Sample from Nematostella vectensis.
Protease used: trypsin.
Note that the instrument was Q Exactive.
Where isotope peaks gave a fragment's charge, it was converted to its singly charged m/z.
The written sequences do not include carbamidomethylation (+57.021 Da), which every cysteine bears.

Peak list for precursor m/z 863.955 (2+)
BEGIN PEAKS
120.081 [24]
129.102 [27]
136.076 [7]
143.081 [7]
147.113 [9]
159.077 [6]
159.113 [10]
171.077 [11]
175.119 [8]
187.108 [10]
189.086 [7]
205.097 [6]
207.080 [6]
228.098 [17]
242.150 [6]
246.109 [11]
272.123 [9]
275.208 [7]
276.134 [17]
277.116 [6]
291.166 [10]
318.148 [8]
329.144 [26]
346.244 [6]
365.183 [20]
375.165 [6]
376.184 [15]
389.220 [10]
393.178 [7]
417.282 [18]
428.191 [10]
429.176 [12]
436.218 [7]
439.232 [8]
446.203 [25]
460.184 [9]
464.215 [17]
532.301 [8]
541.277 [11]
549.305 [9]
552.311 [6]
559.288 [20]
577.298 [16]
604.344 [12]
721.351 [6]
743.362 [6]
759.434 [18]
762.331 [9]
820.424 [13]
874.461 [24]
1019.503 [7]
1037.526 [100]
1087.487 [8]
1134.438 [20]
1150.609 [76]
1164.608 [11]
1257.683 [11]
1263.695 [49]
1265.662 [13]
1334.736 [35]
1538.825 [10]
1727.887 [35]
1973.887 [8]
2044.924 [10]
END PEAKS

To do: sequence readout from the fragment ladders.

Precursor m/z 863.955, charge 2+, neutral mass 1725.895 Da.

For the y series, read from the C-terminus and start from water plus a proton (19.018):
y1 147.113: +128.095 = K
y2 275.208: +128.095 = K
y3 346.244: +71.036 = A
y4 417.282: +71.038 = A
y? 759.434: +342.152 = a gap, left open
y? 874.461: +115.027 = D
y? 1037.526: +163.065 = Y
y? 1150.609: +113.083 = L/I
y? 1263.695: +113.086 = L/I
y? 1334.736: +71.041 = A
y? 1538.825: +204.089 = possibly F + G
Last y ion to whole peptide (MH+): 188.08 = possibly G + M, or S + T

Reading the b ions from the N-terminus, with a proton (1.007) as the start:
b2 189.086: +188.079 = possibly G + M, or S + T
b3 246.109: +57.023 = G
b4 393.178: +147.069 = F
b5 464.215: +71.037 = A
b6 577.298: +113.083 = L/I

Combined: (188.079 Da)GFALLYD(342.152 Da)AAKK. These steps give only the mass of each gap. Each L may be isoleucine.

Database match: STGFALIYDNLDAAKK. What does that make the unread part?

188.079 = ST (calculated 188.080)
342.152 = NLD (calculated 342.154)
Calculated mass 1725.894 Da; observed 1725.895 Da.

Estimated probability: 99%
Identified fragments: 1037.526: y9 | 1150.609: y10 | 1263.695: y11 | 1334.736: y12 | 129.102: y1-H2O | 446.203: b5-H2O | 120.081: immonium F | 874.461: y8 | 559.288: b6-H2O | 365.183: a4 | 417.282: y4 | 759.434: y7 | 276.134: int(GFA) | 228.098: b3-H2O | 464.215: b5 | 577.298: b6 | 171.077: b2-H2O | 246.109: b3 | 389.220: int(GFAL) | 1538.825: y14 | 147.113: y1 | 549.305: a6 | 189.086: b2 | 393.178: b4 | 436.218: a5 | 136.076: immonium Y | 143.081: int(AA) | 275.208: y2 | 375.165: b4-H2O | 205.097: int(GF) | 346.244: y3 | 159.077: int(TG)